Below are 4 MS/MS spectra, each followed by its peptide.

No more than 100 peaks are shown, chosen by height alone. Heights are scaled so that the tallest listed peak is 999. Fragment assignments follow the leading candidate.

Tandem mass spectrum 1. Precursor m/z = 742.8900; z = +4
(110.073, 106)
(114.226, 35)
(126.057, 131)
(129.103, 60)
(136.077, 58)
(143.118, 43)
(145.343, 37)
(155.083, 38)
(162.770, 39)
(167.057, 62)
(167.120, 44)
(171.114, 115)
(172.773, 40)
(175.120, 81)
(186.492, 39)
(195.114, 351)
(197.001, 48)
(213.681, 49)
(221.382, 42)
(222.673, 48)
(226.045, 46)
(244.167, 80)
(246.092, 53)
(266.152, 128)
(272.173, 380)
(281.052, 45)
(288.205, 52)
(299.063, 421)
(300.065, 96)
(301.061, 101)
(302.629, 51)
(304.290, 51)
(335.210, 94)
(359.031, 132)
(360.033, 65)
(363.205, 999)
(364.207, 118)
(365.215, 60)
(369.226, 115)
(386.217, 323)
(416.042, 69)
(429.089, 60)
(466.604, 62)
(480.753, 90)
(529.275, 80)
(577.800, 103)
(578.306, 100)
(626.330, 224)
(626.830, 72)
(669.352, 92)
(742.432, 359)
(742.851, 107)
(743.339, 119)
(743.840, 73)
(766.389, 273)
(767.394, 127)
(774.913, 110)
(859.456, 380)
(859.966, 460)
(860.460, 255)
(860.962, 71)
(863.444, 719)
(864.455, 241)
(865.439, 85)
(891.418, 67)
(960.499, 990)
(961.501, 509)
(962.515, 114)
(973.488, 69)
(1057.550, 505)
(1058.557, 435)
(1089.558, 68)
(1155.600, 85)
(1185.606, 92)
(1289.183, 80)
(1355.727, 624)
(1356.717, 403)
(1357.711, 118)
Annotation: imm. H (110.07), a2 (143.12), int. GP (155.08), int. PP-CO (167.12), b2 (171.11), y1 (175.12), int. PP (195.11), int. PPA (266.15), y2 (272.17), int. PPPA (363.21), int. PPPA isotope (364.21), int. PPPA 2nd isotope (365.22), y4 (386.22), y10^2 (480.75), y11^2 (529.28), y12^2 (577.80), y12^2 isotope (578.31), y13^2 (626.33), y13^2 isotope (626.83), b13-H2O^2 (669.35), y8 (766.39), y8 isotope (767.39), b17^2 (859.46), y9 (863.44), y9 isotope (864.46), y10 (960.50), y10 isotope (961.50), y11 (1057.55), y11 isotope (1058.56), b13 (1355.73)
Call: VAPDTGVHTVHIQPPPAPPPPPPPADGGPR
Reliability: 90%
Modified residues: none
Explained intensity: 62%

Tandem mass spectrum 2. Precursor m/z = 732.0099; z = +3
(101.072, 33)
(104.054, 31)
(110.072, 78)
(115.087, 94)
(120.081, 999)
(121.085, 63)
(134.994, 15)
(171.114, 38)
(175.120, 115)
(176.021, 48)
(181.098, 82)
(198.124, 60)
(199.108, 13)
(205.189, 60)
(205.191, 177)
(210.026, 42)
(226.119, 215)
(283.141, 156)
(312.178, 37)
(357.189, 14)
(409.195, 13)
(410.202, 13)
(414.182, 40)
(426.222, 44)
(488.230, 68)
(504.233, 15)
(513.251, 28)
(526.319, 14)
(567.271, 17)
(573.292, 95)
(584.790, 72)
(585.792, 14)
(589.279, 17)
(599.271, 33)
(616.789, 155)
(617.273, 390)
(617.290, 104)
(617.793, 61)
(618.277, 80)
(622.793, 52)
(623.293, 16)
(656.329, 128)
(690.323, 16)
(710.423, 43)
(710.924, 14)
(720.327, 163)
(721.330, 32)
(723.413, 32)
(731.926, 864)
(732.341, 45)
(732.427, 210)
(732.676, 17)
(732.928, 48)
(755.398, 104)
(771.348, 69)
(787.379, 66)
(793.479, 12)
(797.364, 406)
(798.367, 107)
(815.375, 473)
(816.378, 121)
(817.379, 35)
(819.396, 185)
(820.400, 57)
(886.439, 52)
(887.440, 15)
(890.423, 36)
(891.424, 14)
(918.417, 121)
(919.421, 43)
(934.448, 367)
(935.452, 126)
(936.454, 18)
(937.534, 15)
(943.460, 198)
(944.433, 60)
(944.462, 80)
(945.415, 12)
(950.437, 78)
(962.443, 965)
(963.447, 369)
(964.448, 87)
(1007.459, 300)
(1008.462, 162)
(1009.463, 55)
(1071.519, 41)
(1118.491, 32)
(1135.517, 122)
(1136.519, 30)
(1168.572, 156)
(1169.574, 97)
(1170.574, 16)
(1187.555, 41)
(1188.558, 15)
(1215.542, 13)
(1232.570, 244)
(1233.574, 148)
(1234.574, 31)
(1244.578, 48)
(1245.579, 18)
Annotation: imm. Q (101.07), imm. M (104.05), imm. H (110.07), imm. F (120.08), imm. F isotope (121.09), int. PT-CO (171.11), y1 (175.12), int. PT-H2O (181.10), int. PQ-CO (198.12), int. PT (199.11), int. PQ (226.12), int. PQG (283.14), y2 (312.18), b3 (357.19), y3-NH3 (409.20), y6^2 (410.20), int. PQGM (414.18), y3 (426.22), b4 (488.23), y8^2 (504.23), int. PQGMV (513.25), y4 (573.29), y10-CH4SO^2 (584.79), a5 (589.28), y10^2 (616.79), b5 (617.27), y10^2 isotope (617.29), y10^2 2nd isotope (617.79), b5 isotope (618.28), b11^2 (622.79), b11^2 isotope (623.29), y5-CH4SO (656.33), y11^2 (690.32), y5 (720.33), y5 isotope (721.33), y6-CH4SO (755.40), a7 (787.38), b7-H2O (797.36), b7-H2O isotope (798.37), b7 (815.38), b7 isotope (816.38), b7 2nd isotope (817.38), y6 (819.40), y6 isotope (820.40), y7-CH4SO (886.44), y7-CH4SO isotope (887.44), a8 (934.45), a8 isotope (935.45), a8 2nd isotope (936.45), y8-CH4SO (943.46), b8-H2O (944.43), y8-CH4SO isotope (944.46), b8-NH3 (945.42), y7 (950.44), b8 (962.44), b8 isotope (963.45), b8 2nd isotope (964.45), y8 (1007.46), y8 isotope (1008.46), y8 2nd isotope (1009.46), y9-CH4SO (1071.52), y9-NH3 (1118.49), y9 (1135.52), y9 isotope (1136.52), y10-CH4SO (1168.57), y10-CH4SO isotope (1169.57), y10-CH4SO 2nd isotope (1170.57), b10 (1187.56), b10 isotope (1188.56), y10-NH3 (1215.54), y10 (1232.57), y10 isotope (1233.57), y10 2nd isotope (1234.57), b11 (1244.58), b11 isotope (1245.58)
Call: RAEMEPTFPQGMVM(+15.99)FNHR
Reliability: 99%
Modified residues: oxidation on M14
Explained intensity: 81%

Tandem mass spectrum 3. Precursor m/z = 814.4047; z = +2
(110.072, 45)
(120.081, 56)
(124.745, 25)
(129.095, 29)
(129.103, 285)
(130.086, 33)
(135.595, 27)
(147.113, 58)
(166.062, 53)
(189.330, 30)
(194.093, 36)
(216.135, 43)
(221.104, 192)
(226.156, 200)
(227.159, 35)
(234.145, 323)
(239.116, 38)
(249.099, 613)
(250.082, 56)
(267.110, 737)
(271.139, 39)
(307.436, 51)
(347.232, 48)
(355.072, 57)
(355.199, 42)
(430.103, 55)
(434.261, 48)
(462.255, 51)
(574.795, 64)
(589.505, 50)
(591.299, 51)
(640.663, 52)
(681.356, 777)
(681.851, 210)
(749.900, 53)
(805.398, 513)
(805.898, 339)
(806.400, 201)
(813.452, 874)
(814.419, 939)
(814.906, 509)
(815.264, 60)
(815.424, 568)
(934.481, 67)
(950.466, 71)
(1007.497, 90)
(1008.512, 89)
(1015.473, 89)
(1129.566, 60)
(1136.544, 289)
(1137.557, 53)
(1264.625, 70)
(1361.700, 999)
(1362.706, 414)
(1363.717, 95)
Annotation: imm. H (110.07), y1-H2O (129.10), y1-NH3 (130.09), y1 (147.11), y2-H2O (216.14), int. PK (226.16), int. PK isotope (227.16), y2 (234.15), a2 (239.12), b2-H2O (249.10), b2 (267.11), y3 (347.23), int. PKE (355.20), y4 (462.26), y5 (591.30), y12^2 (681.36), precursor-H2O^2 (805.40), precursor-H2O^2 isotope (805.90), precursor-H2O^2 2nd isotope (806.40), y8 (950.47), y9 (1007.50), y10 (1136.54), y10 isotope (1137.56), y11 (1264.63), y12 (1361.70), y12 isotope (1362.71), y12 2nd isotope (1363.72)
Call: EHPKEGPYVEDLSK
Reliability: 99%
Modified residues: none
Explained intensity: 59%

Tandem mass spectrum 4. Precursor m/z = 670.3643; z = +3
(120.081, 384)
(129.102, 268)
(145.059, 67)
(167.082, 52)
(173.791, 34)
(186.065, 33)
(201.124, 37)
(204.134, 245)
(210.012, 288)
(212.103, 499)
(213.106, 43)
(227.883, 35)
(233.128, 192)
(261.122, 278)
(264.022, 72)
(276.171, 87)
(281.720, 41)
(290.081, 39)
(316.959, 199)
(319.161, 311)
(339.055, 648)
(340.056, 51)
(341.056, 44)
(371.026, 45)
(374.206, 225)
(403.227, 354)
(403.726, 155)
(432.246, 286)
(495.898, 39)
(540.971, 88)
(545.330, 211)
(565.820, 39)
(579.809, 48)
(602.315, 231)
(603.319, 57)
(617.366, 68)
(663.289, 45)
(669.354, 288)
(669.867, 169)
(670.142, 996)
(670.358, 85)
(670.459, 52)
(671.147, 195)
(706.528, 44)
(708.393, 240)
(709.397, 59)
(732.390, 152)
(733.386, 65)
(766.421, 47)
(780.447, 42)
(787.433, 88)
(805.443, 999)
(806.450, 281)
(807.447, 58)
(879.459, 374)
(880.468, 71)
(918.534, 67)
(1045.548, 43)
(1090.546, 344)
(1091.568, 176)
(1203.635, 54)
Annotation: imm. F (120.08), y1-H2O (129.10), y2 (204.13), int. PN (212.10), int. PN isotope (213.11), int. PY-CO (233.13), int. PY (261.12), b2 (276.17), y3 (319.16), int. LPY (374.21), y7^2 (403.23), y7^2 isotope (403.73), y4 (432.25), y5 (545.33), int. PYLLD (602.32), int. PYLLD isotope (603.32), b5 (617.37), y6 (708.39), y6 isotope (709.40), b6 (732.39), y7-H2O (787.43), y7 (805.44), y7 isotope (806.45), y7 2nd isotope (807.45), b7 (879.46), b7 isotope (880.47), y8 (918.53), b10 (1203.64)
Call: FKLDLDFPNLPYLLDGK selected as M+1
Reliability: 90%
Modified residues: none
Explained intensity: 59%

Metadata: Organism(s): Homo sapiens. Digestion protease: trypsin. MS2 fragmentation method: HCD.